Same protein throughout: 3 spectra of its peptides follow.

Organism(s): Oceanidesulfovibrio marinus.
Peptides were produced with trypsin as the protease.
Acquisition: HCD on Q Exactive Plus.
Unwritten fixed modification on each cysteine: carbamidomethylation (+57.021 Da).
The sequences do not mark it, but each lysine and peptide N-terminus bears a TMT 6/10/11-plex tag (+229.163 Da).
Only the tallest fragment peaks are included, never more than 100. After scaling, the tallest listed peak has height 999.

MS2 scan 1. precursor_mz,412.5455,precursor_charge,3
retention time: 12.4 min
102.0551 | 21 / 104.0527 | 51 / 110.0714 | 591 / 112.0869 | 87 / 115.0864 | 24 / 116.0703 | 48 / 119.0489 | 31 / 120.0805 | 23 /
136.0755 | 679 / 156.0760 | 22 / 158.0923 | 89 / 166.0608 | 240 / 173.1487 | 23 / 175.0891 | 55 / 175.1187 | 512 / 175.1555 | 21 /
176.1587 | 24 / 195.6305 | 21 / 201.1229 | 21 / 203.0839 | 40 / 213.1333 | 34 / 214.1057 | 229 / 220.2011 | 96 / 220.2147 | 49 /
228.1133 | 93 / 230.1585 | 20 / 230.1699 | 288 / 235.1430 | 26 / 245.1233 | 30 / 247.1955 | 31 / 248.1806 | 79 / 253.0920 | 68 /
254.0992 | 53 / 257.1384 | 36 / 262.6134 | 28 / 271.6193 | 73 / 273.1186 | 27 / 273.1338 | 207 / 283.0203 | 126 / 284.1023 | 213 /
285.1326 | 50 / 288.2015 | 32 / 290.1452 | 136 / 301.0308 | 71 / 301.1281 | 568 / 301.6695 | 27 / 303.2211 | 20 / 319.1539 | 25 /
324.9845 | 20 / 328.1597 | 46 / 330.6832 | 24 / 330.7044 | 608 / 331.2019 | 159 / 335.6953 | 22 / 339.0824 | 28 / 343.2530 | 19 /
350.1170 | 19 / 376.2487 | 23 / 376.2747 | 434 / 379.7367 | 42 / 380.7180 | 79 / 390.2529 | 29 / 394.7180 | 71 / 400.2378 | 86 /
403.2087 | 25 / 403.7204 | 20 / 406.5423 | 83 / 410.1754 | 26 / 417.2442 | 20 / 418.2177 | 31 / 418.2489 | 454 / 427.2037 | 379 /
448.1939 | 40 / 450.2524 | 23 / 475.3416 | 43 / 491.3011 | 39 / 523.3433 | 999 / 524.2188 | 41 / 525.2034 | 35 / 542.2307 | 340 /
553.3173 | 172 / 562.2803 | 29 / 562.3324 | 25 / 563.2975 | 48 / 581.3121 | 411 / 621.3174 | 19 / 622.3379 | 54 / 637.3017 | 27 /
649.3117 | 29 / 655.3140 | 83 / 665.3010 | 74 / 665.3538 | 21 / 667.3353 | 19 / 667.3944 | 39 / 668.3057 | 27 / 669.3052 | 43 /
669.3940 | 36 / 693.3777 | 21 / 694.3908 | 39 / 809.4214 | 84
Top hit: TSYLDHDR
Match confidence: near certain, 99%
Interpreted peaks:
110.07 → imm H
112.09 → imm R-NH3
136.08 → imm Y
158.09 → y1-NH3
175.12 → y1
214.11 → y3++
230.17 → tag ion
253.09 → internal DH
262.61 → y4-H2O++
271.62 → y4++
273.12 → y2-NH3
290.15 → y2
303.22 → a1
319.15 → y5-H2O++
328.16 → y5++
390.25 → a2
400.24 → b2-H2O
406.54 → precursor-H2O+++
410.18 → y3-NH3
418.25 → b2
427.20 → y3
524.22 → y4-H2O
525.20 → y4-NH3
542.23 → y4
553.32 → a3
563.30 → b3-H2O
581.31 → b3
637.30 → y5-H2O
655.31 → y5
694.39 → b4
809.42 → b5

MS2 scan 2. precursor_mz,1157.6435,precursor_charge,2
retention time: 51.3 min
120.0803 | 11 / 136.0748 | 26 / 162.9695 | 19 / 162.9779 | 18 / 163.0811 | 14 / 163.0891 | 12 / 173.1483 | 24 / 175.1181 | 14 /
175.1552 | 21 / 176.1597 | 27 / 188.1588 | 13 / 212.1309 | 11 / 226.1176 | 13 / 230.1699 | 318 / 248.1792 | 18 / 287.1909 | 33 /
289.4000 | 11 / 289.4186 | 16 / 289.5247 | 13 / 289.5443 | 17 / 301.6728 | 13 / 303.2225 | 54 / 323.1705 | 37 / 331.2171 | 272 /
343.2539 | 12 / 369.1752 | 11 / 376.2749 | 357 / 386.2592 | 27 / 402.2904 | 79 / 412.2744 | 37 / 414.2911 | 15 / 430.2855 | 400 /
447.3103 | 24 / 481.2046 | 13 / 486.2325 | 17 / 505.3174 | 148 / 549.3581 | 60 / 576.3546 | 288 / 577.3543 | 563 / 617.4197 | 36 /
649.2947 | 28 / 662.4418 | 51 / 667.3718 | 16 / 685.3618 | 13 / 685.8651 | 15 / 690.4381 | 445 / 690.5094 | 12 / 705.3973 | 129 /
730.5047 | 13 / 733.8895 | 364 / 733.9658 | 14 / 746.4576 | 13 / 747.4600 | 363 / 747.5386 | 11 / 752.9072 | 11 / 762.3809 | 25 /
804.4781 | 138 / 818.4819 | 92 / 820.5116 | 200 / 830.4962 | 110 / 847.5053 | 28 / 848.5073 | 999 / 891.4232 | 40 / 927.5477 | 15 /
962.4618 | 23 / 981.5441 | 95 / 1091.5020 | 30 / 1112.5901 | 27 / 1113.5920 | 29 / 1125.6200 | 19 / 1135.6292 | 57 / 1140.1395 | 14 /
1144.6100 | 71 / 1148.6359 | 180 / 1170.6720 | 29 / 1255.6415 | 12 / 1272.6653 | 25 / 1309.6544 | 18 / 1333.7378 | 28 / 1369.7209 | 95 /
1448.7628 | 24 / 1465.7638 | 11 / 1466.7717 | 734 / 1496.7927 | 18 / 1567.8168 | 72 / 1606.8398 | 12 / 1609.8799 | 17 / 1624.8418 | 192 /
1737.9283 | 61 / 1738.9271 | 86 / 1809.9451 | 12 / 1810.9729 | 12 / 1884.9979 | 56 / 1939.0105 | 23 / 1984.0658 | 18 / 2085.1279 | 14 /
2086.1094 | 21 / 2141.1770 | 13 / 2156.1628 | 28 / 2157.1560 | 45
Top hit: TVFLGTPPQYYLEAEK
Match confidence: near certain, 99%
Interpreted peaks:
120.08 → imm F
136.07 → imm Y
226.12 → internal PQ
230.17 → tag ion
303.22 → a1
323.17 → internal PPQ
331.22 → b1
376.27 → y1
402.29 → a2
412.27 → b2-H2O
430.29 → b2
486.23 → internal PPQY
505.32 → y2
549.36 → a3
576.35 → y3
577.35 → b3
649.29 → internal PPQYY
662.44 → a4
685.36 → y9++
685.87 → y9++ isotope
690.44 → b4
705.40 → y4
733.89 → y10++
747.46 → b5
762.38 → internal PPQYYL
818.48 → y5
820.51 → a6
830.50 → b6-H2O
848.51 → b6
927.55 → b7-H2O
981.54 → y6
1144.61 → y7
1148.64 → precursor-H2O++
1170.67 → b9
1255.64 → y8-NH3
1272.67 → y8
1333.74 → b10
1369.72 → y9
1448.76 → y10-H2O
1466.77 → y10
1496.79 → b11
1567.82 → y11
1606.84 → y12-H2O
1609.88 → b12
1624.84 → y12
1737.93 → y13
1738.93 → b13
1885.00 → y14
1939.01 → b15
1984.07 → y15

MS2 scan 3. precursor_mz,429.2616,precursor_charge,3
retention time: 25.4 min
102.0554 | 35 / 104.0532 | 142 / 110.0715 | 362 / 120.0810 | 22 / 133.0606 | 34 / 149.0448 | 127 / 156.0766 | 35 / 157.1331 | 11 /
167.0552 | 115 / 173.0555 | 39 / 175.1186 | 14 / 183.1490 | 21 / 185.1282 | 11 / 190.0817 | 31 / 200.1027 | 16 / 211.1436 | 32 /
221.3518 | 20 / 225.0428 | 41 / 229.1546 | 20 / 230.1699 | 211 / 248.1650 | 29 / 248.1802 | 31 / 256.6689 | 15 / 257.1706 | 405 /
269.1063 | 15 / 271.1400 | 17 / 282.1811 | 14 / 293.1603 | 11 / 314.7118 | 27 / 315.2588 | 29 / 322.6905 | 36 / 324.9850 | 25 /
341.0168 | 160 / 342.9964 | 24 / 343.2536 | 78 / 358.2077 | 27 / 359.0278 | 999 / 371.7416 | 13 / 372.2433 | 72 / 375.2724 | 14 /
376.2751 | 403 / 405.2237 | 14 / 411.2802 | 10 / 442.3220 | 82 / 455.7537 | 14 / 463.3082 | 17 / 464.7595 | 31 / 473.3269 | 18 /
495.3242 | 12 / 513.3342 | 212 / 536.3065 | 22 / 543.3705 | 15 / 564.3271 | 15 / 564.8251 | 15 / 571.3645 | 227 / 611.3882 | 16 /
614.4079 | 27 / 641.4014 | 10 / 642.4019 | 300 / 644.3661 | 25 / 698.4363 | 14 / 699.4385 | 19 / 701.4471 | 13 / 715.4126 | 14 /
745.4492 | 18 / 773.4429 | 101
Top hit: IVEAMHK
Match confidence: near certain, 99%
Interpreted peaks:
102.06 → imm E
104.05 → imm M
110.07 → imm H
230.17 → tag ion
257.17 → y2++
269.11 → internal MH
315.26 → a1
322.69 → y3++
343.25 → b1
358.21 → y4++
376.28 → y1
442.32 → b2
455.75 → b6++
495.32 → y2-H2O
513.33 → y2
543.37 → a3
571.36 → b3
614.41 → a4
642.40 → b4
715.41 → y4
745.45 → a5
773.44 → b5

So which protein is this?
Ectoine hydrolase DoeA (doeA, A0ABX6NH58).

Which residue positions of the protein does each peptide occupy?
TSYLDHDR (83-90), IVEAMHK (178-184), TVFLGTPPQYYLEAEK (267-282).

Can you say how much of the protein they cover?
8%, that is 31 of 396 residues.